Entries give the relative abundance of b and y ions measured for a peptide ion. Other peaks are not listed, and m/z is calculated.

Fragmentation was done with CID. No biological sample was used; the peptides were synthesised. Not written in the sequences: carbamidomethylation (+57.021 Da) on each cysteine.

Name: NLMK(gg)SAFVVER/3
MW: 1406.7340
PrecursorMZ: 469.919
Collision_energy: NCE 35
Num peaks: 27
175.119 5 y1
228.134 14 b2
251.653 7 y4^2+
301.160 1 b4^2+
304.162 6 y2
325.187 10 y5^2+
344.676 1 b5^2+
359.175 6 b3
360.706 3 y6^2+
380.195 6 b6^2+
403.230 31 y3
404.222 10 y7^2+
453.729 16 b7^2+
502.298 21 y4
503.263 20 b8^2+
525.291 17 y8^2+
552.797 4 b9^2+
590.811 100 y9^2+
601.313 3 b4
617.318 3 b10^2+
647.353 14 y10^2+
649.367 13 y5
688.345 1 b5
720.404 1 y6
759.382 5 b6
807.436 1 y7
906.450 3 b7

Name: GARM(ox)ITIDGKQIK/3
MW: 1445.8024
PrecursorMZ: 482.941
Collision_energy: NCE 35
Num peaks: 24
147.113 4 y1
260.197 4 y2
287.190 85 y5^2+
323.671 30 b6^2+
344.703 30 y6^2+
380.213 7 b7^2+
388.255 7 y3
401.245 26 y7^2+
432.202 7 b4
437.726 7 b8^2+
451.769 7 y8^2+
516.350 7 y4
545.286 19 b5
573.372 44 y5
594.314 15 b11^2+
646.334 44 b6
650.856 33 b12^2+
659.879 19 y11^2+
688.399 100 y6
695.398 4 y12^2+
759.418 15 b7
801.483 37 y7
874.445 26 b8
902.531 4 y8

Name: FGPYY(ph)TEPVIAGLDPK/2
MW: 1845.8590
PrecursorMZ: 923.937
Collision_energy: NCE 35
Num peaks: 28
359.193 2 y3
406.747 1 y8^2+
465.213 2 b4
472.277 2 y4
519.795 1 y10^2+
529.298 11 y5
600.335 23 y6
708.243 16 b5
713.419 11 y7
773.365 4 y13^2+
809.291 7 b6
812.488 5 y8
821.892 100 y14^2+
850.403 13 y15^2+
909.540 42 y9
938.333 19 b7
1035.386 2 b8
1038.583 10 y10
1134.454 12 b9
1139.631 35 y11
1247.538 25 b10
1318.576 11 b11
1375.597 2 b12
1382.660 10 y12
1488.681 6 b13
1545.724 1 y13
1603.708 45 b14
1700.761 1 b15

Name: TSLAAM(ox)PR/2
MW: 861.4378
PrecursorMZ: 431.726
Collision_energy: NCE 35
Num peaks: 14
175.119 1 y1
189.087 24 b2
272.172 25 y2
302.171 21 b3
337.686 90 y6^2+
373.208 41 b4
381.202 5 y7^2+
419.207 26 y3
444.245 7 b5
490.244 78 y4
561.281 100 y5
591.281 11 b6
674.365 77 y6
761.397 2 y7

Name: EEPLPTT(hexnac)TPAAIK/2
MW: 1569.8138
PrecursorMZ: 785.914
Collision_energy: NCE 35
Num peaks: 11
259.092 3 b2
260.197 1 y2
331.234 2 y3
499.324 11 y5
600.372 15 y6
656.872 100 y11^2+
667.330 2 b6
1102.599 1 y9
1215.683 1 y10
1311.631 1 b11
1312.736 3 y11

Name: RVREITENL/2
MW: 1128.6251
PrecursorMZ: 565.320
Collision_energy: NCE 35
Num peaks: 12
246.145 2 y2
271.164 5 b4^2+
327.706 3 b5^2+
378.230 6 b6^2+
412.278 10 b3
442.751 44 b7^2+
476.235 2 y4
487.269 2 y8^2+
499.773 100 b8^2+
541.320 2 b4
589.319 2 y5
973.531 3 y8

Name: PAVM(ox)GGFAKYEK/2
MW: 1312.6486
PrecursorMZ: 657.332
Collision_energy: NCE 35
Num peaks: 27
268.166 13 b3
276.155 7 y2
415.201 17 b4
421.724 4 y7^2+
438.226 2 b9^2+
439.219 36 y3
450.235 3 y8^2+
472.222 7 b5
519.758 9 b10^2+
523.752 19 y9^2+
529.244 12 b6
567.314 14 y4
573.287 100 y10^2+
584.279 28 b11^2+
608.805 48 y11^2+
638.351 25 y5
676.312 8 b7
747.349 21 b8
785.419 14 y6
842.441 26 y7
875.444 23 b9
899.462 71 y8
1038.508 16 b10
1046.498 46 y9
1145.566 14 y10
1167.550 29 b11
1216.603 4 y11

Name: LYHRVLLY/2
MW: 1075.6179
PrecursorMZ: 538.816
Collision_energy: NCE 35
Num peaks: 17
182.081 6 y1
277.155 3 b2
295.165 13 y2
335.195 3 b5^2+
391.737 31 b6^2+
400.742 42 y6^2+
408.249 1 y3
414.214 5 b3
448.279 100 b7^2+
482.274 12 y7^2+
507.318 2 y4
570.315 4 b4
663.419 8 y5
669.383 7 b5
782.467 25 b6
800.478 18 y6
895.551 10 b7

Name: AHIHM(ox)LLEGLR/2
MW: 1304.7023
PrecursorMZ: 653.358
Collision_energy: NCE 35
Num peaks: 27
209.103 38 b2
288.203 4 y2
294.179 2 y5^2+
322.187 60 b3
345.224 30 y3
360.187 1 b6^2+
416.729 8 b7^2+
424.239 8 y7^2+
459.246 16 b4
474.267 20 y4
481.250 3 b8^2+
492.768 12 y8^2+
509.761 3 b9^2+
549.310 45 y9^2+
566.303 4 b10^2+
587.351 20 y5
606.282 12 b5
617.840 33 y10^2+
700.435 24 y6
719.366 9 b6
832.450 17 b7
847.471 39 y7
961.492 28 b8
984.530 100 y8
1018.514 4 b9
1097.614 53 y9
1131.598 13 b10

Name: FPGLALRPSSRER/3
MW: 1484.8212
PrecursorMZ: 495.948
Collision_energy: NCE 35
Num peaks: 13
175.119 7 y1
245.128 5 b2
302.150 2 b3
415.234 14 b4
444.244 5 y7^2+
486.271 9 b5
536.305 21 y9^2+
591.841 7 b11^2+
592.847 7 y10^2+
621.357 100 y11^2+
656.362 23 b12^2+
669.884 44 y12^2+
731.379 2 y6

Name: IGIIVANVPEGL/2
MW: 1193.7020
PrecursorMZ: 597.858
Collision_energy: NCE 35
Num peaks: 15
284.197 3 b3
318.166 2 y3
397.281 18 b4
415.219 100 y4
496.349 29 b5
514.287 28 y5
567.386 24 b6
628.330 16 y6
681.429 15 b7
699.367 31 y7
780.498 64 b8
798.436 11 y8
911.520 3 y9
1006.593 13 b10
1063.615 9 b11

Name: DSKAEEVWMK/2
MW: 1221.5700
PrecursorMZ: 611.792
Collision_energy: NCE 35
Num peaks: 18
278.153 5 y2
331.161 2 b3
402.198 6 b4
446.715 3 y7^2+
464.233 10 y3
473.219 1 b8^2+
510.763 33 y8^2+
531.241 5 b5
554.279 100 y9^2+
563.301 12 y4
660.284 5 b6
692.344 12 y5
759.352 5 b7
821.386 23 y6
892.423 53 y7
945.431 6 b8
1020.518 2 y8
1076.472 10 b9

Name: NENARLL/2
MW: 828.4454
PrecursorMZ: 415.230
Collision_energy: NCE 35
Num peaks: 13
132.102 3 y1
244.093 46 b2
245.186 11 y2
293.141 3 b5^2+
349.683 18 b6^2+
358.136 11 b3
401.287 13 y3
429.173 5 b4
472.324 21 y4
585.274 9 b5
586.367 100 y5
698.358 11 b6
715.410 2 y6